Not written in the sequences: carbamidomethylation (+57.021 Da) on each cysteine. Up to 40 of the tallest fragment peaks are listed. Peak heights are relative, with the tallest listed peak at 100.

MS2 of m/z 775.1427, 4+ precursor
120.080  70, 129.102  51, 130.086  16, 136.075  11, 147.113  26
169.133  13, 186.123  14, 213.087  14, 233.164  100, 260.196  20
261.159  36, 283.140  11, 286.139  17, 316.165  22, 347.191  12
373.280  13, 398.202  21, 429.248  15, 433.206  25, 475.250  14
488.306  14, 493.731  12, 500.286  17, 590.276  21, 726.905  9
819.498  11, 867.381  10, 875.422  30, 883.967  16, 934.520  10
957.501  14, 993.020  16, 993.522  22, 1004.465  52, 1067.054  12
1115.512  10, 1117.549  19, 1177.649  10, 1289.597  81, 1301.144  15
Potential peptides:
- VPDGKPENEFAFNAEFKDKDFAIDIIK | 90%
PTMs: none
Elemental formula: C143H213N33O44
Calculated monoisotopic mass: 3096.5444 Da
Backbone bonds with an ion: 12 of 26
Organism: Homo sapiens
Assignments: {"immonium F": 120.080, "y1-H2O": 129.102, "y1-NH3": 130.086, "y1": 147.113, "a2": 169.133, "y2": 260.196, "y3": 373.280, "int(PDGK)": 398.202, "y4": 488.306, "y12 2+": 726.905, "y7": 819.498, "y15 2+": 883.967, "y8": 934.520, "y16 2+": 957.501, "y17 2+": 993.020, "y17 2+ M+1": 993.522, "y10": 1177.649, "y22 2+": 1301.144}

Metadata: Species sampled: Homo sapiens. The sample: clinical group: histologically normal; time: fetal; material: testis; extract: basic reversed-phase peptide fractionation; method: basic reversed-phase fractionation, LTQ Orbitrap Elite; fraction: 09. Proteins were cut into peptides with trypsin. Fragmentation | HCD.